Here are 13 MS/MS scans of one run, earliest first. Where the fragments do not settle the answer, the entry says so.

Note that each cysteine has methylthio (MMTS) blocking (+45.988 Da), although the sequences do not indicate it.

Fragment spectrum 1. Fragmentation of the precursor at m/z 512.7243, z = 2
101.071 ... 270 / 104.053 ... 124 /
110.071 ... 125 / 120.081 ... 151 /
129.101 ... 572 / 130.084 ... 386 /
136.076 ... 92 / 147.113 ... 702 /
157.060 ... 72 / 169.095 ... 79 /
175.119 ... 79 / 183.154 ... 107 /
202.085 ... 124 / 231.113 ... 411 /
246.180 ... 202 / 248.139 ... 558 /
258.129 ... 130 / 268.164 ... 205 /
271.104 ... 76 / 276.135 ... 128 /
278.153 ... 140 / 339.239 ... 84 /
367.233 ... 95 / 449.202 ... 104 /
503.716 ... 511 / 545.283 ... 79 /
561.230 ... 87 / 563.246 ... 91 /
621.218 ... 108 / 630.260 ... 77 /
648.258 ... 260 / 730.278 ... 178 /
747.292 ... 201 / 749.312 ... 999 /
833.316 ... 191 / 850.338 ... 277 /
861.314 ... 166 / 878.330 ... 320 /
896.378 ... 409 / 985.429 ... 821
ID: not identified

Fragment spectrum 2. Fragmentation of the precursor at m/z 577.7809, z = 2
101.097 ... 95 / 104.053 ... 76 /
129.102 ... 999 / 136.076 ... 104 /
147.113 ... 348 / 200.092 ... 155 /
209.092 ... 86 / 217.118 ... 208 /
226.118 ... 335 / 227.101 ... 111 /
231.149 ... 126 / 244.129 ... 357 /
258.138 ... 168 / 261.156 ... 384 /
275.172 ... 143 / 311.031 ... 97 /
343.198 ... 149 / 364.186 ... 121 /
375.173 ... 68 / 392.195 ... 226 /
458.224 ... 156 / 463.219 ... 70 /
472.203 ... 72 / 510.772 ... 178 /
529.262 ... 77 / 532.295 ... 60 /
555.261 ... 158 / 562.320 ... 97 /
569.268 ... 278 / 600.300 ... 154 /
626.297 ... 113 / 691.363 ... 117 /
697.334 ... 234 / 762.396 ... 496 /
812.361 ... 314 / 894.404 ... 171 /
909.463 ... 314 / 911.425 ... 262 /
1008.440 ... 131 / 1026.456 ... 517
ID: KDVDAAYMNK (99%)
Ions assigned:
101.097 ... 95 <unassigned> / 104.053 ... 76 <imm(M)> /
129.102 ... 999 <y1-H2O> / 136.076 ... 104 <imm(Y)> /
147.113 ... 348 <y1> / 200.092 ... 155 <unassigned> /
209.092 ... 86 <unassigned> / 217.118 ... 208 <unassigned> /
226.118 ... 335 <b2-H2O> / 227.101 ... 111 <b2-NH3> /
231.149 ... 126 <unassigned> / 244.129 ... 357 <b2> /
258.138 ... 168 <unassigned> / 261.156 ... 384 <y2> /
275.172 ... 143 <unassigned> / 311.031 ... 97 <unassigned> /
343.198 ... 149 <b3> / 364.186 ... 121 <unassigned> /
375.173 ... 68 <y3-NH3> / 392.195 ... 226 <y3> /
458.224 ... 156 <b4> / 463.219 ... 70 <unassigned> /
472.203 ... 72 <unassigned> / 510.772 ... 178 <unassigned> /
529.262 ... 77 <b5> / 532.295 ... 60 <unassigned> /
555.261 ... 158 <y4> / 562.320 ... 97 <unassigned> /
569.268 ... 278 <p-NH3++> / 600.300 ... 154 <b6> /
626.297 ... 113 <y5> / 691.363 ... 117 <unassigned> /
697.334 ... 234 <y6> / 762.396 ... 496 <unassigned> /
812.361 ... 314 <y7> / 894.404 ... 171 <b8> /
909.463 ... 314 <unassigned> / 911.425 ... 262 <y8> /
1008.440 ... 131 <b9> / 1026.456 ... 517 <y9>

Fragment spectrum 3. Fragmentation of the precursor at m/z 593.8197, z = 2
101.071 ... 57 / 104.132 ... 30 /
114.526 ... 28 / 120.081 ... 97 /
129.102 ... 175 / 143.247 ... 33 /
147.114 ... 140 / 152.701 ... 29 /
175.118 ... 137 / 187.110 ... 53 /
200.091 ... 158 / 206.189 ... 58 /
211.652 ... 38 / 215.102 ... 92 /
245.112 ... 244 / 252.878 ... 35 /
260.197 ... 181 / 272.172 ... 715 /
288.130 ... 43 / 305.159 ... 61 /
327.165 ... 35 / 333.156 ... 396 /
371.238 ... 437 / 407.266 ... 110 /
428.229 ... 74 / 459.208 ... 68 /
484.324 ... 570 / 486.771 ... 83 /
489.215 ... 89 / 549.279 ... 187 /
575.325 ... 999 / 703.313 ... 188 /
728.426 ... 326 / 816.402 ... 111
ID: unknown

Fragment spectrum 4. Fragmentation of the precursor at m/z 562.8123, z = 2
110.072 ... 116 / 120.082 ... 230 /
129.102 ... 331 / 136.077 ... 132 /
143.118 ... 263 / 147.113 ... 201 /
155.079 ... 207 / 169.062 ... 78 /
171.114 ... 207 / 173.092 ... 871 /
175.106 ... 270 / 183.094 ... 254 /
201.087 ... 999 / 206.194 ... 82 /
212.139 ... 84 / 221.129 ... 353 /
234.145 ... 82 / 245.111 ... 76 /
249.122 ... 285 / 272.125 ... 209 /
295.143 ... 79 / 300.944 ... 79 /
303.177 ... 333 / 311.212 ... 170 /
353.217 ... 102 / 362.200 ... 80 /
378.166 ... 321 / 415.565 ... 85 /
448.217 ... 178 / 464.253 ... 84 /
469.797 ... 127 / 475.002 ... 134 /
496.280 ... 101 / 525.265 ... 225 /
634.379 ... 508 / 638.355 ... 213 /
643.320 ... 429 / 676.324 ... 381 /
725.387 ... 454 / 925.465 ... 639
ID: no peptide assigned
Part of the spectrum fits: AEAESLYQSK, 2+, precursor 563.28. Ions: y1 147.113, b2 201.087, y2 234.145, b3 272.125, y4 525.265, y5 638.355, y6 725.387, y8 925.465

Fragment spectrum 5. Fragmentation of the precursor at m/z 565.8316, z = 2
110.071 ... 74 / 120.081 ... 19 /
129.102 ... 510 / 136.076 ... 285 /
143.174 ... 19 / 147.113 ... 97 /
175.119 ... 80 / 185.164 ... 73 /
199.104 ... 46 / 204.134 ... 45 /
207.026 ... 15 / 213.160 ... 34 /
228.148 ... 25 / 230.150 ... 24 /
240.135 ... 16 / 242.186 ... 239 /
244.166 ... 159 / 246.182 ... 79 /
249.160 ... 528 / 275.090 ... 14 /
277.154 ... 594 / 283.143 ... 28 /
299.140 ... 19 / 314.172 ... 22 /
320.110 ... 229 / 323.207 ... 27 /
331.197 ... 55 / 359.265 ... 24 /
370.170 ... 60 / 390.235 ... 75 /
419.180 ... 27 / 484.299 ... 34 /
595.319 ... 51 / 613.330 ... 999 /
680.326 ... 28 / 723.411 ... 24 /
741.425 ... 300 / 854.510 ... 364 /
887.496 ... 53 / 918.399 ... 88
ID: unassigned

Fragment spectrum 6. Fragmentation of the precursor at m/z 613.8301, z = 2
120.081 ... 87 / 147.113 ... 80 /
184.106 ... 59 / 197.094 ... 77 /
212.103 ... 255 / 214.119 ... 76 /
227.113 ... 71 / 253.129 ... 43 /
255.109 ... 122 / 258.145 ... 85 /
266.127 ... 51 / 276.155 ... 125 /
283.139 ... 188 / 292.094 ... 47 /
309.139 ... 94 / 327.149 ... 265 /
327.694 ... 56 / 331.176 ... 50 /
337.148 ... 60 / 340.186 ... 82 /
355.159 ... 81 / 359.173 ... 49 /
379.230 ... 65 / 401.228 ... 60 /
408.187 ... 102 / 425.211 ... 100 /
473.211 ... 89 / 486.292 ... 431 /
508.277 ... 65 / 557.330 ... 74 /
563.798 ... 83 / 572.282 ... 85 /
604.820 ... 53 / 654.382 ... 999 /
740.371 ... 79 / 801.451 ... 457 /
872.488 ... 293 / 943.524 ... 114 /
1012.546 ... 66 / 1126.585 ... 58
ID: no peptide assigned

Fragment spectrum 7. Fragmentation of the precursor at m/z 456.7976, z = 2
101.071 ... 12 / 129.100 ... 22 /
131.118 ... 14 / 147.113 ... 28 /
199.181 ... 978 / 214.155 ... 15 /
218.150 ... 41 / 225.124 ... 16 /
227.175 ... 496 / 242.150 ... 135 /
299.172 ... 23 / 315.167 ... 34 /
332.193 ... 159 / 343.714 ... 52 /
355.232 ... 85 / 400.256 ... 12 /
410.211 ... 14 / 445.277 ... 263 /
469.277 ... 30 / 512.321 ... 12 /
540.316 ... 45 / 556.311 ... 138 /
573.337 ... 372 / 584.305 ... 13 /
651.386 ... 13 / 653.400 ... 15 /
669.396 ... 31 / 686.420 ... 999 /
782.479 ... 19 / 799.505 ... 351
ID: ILIQLNAK (98%)
Ions assigned:
101.071 ... 12 <imm(Q)> / 129.100 ... 22 <unassigned> /
131.118 ... 14 <unassigned> / 147.113 ... 28 <y1> /
199.181 ... 978 <a2> / 214.155 ... 15 <int(IQ-CO)> /
218.150 ... 41 <y2> / 225.124 ... 16 <unassigned> /
227.175 ... 496 <b2> / 242.150 ... 135 <int(IQ)> /
299.172 ... 23 <int(LNA)> / 315.167 ... 34 <y3-NH3> /
332.193 ... 159 <y3> / 343.714 ... 52 <y6++> /
355.232 ... 85 <int(LIQ)> / 400.256 ... 12 <y7++> /
410.211 ... 14 <unassigned> / 445.277 ... 263 <y4> /
469.277 ... 30 <int(IQLN)> / 512.321 ... 12 <unassigned> /
540.316 ... 45 <unassigned> / 556.311 ... 138 <y5-NH3> /
573.337 ... 372 <y5> / 584.305 ... 13 <unassigned> /
651.386 ... 13 <unassigned> / 653.400 ... 15 <unassigned> /
669.396 ... 31 <y6-NH3> / 686.420 ... 999 <y6> /
782.479 ... 19 <y7-NH3> / 799.505 ... 351 <y7>

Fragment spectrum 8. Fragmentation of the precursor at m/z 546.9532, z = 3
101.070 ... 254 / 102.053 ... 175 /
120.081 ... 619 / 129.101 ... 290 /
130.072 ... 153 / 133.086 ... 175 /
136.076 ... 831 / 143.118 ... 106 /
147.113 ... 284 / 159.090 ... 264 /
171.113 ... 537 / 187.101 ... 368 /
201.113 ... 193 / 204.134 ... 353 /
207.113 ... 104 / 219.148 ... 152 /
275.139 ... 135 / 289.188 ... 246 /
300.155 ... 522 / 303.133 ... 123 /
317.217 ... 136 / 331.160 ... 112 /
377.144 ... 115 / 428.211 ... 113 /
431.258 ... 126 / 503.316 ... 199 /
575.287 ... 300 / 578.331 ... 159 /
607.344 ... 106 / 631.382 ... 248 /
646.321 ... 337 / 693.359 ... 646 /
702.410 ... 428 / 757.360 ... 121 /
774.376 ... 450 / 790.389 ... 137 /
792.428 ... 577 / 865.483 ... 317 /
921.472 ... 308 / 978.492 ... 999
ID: KSDPFAQYAQTLAAK (99%)
Ions assigned:
101.070 ... 254 <imm(Q)> / 102.053 ... 175 <unassigned> /
120.081 ... 619 <imm(F)> / 129.101 ... 290 <y1-H2O> /
130.072 ... 153 <unassigned> / 133.086 ... 175 <unassigned> /
136.076 ... 831 <imm(Y)> / 143.118 ... 106 <unassigned> /
147.113 ... 284 <y1> / 159.090 ... 264 <unassigned> /
171.113 ... 537 <unassigned> / 187.101 ... 368 <unassigned> /
201.113 ... 193 <unassigned> / 204.134 ... 353 <unassigned> /
207.113 ... 104 <unassigned> / 219.148 ... 152 <unassigned> /
275.139 ... 135 <unassigned> / 289.188 ... 246 <y3> /
300.155 ... 522 <unassigned> / 303.133 ... 123 <unassigned> /
317.217 ... 136 <unassigned> / 331.160 ... 112 <b3> /
377.144 ... 115 <unassigned> / 428.211 ... 113 <b4> /
431.258 ... 126 <unassigned> / 503.316 ... 199 <y5> /
575.287 ... 300 <b5> / 578.331 ... 159 <unassigned> /
607.344 ... 106 <unassigned> / 631.382 ... 248 <y6> /
646.321 ... 337 <b6> / 693.359 ... 646 <unassigned> /
702.410 ... 428 <y7> / 757.360 ... 121 <b7-NH3> /
774.376 ... 450 <b7> / 790.389 ... 137 <unassigned> /
792.428 ... 577 <unassigned> / 865.483 ... 317 <y8> /
921.472 ... 308 <unassigned> / 978.492 ... 999 <unassigned>

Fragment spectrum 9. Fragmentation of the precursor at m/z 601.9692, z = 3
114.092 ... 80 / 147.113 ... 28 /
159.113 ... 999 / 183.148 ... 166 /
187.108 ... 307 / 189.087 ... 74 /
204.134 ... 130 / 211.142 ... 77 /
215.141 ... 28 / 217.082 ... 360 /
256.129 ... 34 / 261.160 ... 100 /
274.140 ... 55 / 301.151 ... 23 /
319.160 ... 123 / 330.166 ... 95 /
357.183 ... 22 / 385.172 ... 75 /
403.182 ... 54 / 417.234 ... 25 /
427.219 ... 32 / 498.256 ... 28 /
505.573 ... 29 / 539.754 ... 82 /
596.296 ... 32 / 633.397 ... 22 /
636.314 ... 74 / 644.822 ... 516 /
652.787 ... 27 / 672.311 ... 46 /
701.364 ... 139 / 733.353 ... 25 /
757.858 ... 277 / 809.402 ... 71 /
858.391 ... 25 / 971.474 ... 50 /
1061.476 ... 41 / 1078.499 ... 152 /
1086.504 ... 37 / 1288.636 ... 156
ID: no peptide assigned

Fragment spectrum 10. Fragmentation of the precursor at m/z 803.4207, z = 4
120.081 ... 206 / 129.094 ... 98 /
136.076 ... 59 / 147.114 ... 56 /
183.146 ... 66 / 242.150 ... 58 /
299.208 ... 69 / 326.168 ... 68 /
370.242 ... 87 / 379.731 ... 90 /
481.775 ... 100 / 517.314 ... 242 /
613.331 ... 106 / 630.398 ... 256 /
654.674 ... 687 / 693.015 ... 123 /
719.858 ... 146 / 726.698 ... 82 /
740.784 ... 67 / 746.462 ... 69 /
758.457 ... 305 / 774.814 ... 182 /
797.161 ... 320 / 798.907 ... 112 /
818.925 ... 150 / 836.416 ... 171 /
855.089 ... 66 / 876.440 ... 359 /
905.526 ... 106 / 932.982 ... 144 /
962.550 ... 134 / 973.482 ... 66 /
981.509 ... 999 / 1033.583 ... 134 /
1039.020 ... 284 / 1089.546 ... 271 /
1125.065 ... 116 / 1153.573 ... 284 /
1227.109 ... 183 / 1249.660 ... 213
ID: KAVAFIQFGATDPIDVVHQVTHPDNTYVK (99%)
Ions assigned:
120.081 ... 206 <imm(F)> / 129.094 ... 98 <unassigned> /
136.076 ... 59 <imm(Y)> / 147.114 ... 56 <y1> /
183.146 ... 66 <unassigned> / 242.150 ... 58 <int(IQ)> /
299.208 ... 69 <b3> / 326.168 ... 68 <unassigned> /
370.242 ... 87 <b4> / 379.731 ... 90 <b7++> /
481.775 ... 100 <b9++> / 517.314 ... 242 <b5> /
613.331 ... 106 <unassigned> / 630.398 ... 256 <b6> /
654.674 ... 687 <y17+++> / 693.015 ... 123 <y18+++> /
719.858 ... 146 <y12++> / 726.698 ... 82 <y19+++> /
740.784 ... 67 <unassigned> / 746.462 ... 69 <unassigned> /
758.457 ... 305 <b7> / 774.814 ... 182 <unassigned> /
797.161 ... 320 <unassigned> / 798.907 ... 112 <unassigned> /
818.925 ... 150 <y14++> / 836.416 ... 171 <y7> /
855.089 ... 66 <unassigned> / 876.440 ... 359 <y15++> /
905.526 ... 106 <b8> / 932.982 ... 144 <y16++> /
962.550 ... 134 <b9> / 973.482 ... 66 <y8> /
981.509 ... 999 <y17++> / 1033.583 ... 134 <b10> /
1039.020 ... 284 <y18++> / 1089.546 ... 271 <y19++> /
1125.065 ... 116 <y20++> / 1153.573 ... 284 <y21++> /
1227.109 ... 183 <y22++> / 1249.660 ... 213 <b12>

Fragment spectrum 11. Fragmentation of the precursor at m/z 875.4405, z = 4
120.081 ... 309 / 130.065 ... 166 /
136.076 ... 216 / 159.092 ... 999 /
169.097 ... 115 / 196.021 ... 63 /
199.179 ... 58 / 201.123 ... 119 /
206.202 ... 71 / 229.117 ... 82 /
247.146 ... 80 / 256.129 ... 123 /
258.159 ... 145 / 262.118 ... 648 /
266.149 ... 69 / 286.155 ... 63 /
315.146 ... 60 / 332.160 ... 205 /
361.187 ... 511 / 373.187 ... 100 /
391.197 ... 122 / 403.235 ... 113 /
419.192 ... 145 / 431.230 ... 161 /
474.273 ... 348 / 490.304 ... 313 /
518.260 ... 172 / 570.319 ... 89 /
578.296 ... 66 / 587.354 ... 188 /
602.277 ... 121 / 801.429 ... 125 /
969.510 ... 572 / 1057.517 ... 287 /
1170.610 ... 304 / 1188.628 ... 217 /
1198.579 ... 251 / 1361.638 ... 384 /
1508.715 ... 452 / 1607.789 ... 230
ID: FNVLLGTDQSLWVSPAYVFYNDPASSHPFVK (90%)
Ions assigned:
120.081 ... 309 <imm(F)> / 130.065 ... 166 <unassigned> /
136.076 ... 216 <imm(Y)> / 159.092 ... 999 <imm(W)> /
169.097 ... 115 <int(PA)> / 196.021 ... 63 <unassigned> /
199.179 ... 58 <unassigned> / 201.123 ... 119 <int(SL)> /
206.202 ... 71 <unassigned> / 229.117 ... 82 <unassigned> /
247.146 ... 80 <int(VF)> / 256.129 ... 123 <int(SPA)> /
258.159 ... 145 <int(WV-CO)> / 262.118 ... 648 <b2> /
266.149 ... 69 <unassigned> / 286.155 ... 63 <int(WV)> /
315.146 ... 60 <unassigned> / 332.160 ... 205 <int(PAY)> /
361.187 ... 511 <b3> / 373.187 ... 100 <int(WVS)> /
391.197 ... 122 <unassigned> / 403.235 ... 113 <unassigned> /
419.192 ... 145 <int(SPAY)> / 431.230 ... 161 <int(PAYV)> /
474.273 ... 348 <b4> / 490.304 ... 313 <y4> /
518.260 ... 172 <unassigned> / 570.319 ... 89 <b5-NH3> /
578.296 ... 66 <int(PAYVF)> / 587.354 ... 188 <b5> /
602.277 ... 121 <unassigned> / 801.429 ... 125 <y7> /
969.510 ... 572 <y9> / 1057.517 ... 287 <b10-H2O> /
1170.610 ... 304 <b11-H2O> / 1188.628 ... 217 <b11> /
1198.579 ... 251 <y11> / 1361.638 ... 384 <y12> /
1508.715 ... 452 <y13> / 1607.789 ... 230 <y14>

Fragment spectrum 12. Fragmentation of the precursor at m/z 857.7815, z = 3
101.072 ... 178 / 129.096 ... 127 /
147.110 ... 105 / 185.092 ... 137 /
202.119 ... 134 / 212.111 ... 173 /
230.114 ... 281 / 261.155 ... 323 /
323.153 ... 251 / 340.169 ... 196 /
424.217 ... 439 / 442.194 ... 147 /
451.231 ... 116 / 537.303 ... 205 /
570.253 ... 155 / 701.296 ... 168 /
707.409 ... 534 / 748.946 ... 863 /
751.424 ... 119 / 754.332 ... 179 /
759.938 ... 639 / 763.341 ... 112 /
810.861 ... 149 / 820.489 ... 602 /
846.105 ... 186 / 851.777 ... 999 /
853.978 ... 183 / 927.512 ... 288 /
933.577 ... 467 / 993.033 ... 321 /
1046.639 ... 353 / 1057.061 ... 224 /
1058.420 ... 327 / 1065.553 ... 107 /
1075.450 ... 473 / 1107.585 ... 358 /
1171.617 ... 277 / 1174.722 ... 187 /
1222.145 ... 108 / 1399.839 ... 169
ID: unidentified

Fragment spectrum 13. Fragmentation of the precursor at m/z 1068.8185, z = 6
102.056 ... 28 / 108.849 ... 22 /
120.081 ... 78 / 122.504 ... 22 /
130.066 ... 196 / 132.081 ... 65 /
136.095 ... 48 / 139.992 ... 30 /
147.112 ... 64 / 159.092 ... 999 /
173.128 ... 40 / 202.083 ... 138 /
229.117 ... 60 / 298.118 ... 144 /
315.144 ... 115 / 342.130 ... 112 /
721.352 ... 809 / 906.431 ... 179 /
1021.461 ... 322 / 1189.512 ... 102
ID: no reliable match

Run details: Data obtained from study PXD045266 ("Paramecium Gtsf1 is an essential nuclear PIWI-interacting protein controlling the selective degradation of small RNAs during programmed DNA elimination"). The sample comes from Paramecium triaurelia. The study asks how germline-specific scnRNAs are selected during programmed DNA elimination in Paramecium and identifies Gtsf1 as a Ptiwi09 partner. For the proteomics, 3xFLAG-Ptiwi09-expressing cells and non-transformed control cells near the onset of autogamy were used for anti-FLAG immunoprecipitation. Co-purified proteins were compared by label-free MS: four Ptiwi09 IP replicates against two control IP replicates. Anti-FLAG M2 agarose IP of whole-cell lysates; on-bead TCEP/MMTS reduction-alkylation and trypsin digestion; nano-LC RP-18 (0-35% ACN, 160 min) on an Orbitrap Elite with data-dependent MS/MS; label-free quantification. Conditions of this sample: strain: 51; material: whole cells; time: about 1.5 h before onset of autogamy; extract: anti-FLAG immunoprecipitation. Digest: trypsin. The mass spectrometer was LTQ Orbitrap Elite.